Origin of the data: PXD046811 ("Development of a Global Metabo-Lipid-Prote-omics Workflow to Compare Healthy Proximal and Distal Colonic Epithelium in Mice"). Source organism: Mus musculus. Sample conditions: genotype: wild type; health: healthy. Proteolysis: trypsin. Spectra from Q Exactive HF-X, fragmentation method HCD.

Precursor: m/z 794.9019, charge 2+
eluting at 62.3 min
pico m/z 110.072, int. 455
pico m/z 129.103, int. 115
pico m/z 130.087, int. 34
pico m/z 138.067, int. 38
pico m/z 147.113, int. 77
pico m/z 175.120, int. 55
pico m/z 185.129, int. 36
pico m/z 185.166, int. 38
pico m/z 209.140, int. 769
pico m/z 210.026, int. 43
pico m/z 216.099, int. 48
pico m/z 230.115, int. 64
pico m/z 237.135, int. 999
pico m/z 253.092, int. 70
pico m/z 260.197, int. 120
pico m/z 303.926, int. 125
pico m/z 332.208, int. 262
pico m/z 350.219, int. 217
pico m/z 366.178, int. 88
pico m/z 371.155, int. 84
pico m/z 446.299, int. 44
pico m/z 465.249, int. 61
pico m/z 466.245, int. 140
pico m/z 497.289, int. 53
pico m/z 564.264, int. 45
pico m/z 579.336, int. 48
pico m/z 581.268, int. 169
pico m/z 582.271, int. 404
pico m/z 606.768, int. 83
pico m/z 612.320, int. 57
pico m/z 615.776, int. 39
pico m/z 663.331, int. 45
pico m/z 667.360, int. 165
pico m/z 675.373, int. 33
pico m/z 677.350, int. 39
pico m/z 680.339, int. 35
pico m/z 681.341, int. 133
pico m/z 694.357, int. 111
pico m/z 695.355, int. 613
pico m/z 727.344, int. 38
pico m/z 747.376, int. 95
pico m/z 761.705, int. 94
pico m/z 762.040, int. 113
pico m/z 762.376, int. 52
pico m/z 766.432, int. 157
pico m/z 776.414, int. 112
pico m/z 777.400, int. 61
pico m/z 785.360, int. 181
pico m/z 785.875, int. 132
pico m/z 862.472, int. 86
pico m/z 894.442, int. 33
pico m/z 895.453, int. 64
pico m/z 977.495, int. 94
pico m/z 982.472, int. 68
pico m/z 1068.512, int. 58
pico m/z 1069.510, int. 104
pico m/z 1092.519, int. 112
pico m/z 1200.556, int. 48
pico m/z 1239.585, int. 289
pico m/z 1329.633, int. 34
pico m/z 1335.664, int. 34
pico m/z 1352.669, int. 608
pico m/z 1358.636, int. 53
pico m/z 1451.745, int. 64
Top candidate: HVIFDDSSNQSVLK
Reliability: 99%
Alternative assignments: nothing close
Mods: none | Elemental formula: C69H109N19O24 | Calculated mass: 1587.7893 Da | Precursor error: -0.0 ppm | Matched intensity: 53% | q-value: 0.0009 | Protein match: Carbonic anhydrase 1 (Ca1, P13634) | Organism: Mus musculus | Neutral mass: 1587.789 Da | Cleavage: one end was not made by the enzyme | Order not shown by the fragments: S7-Q10
Peak labels: 237.14 is b2, 209.14 is a2, 1352.67 is y12, 110.07 is imm H, 1239.59 is y11, 332.21 is b3-H2O, 350.22 is b3, 260.20 is y2, 129.10 is y1-H2O, 1092.52 is y10, 977.50 is y9, 862.47 is y8, 606.77 is b11-H2O^2, 147.11 is y1, 1451.75 is y13, 612.32 is b5, 497.29 is b4, 216.10 is QS internal, 446.30 is y4, 615.78 is b11^2, 727.34 is b6, 130.09 is y1-NH3, 1335.66 is y12-NH3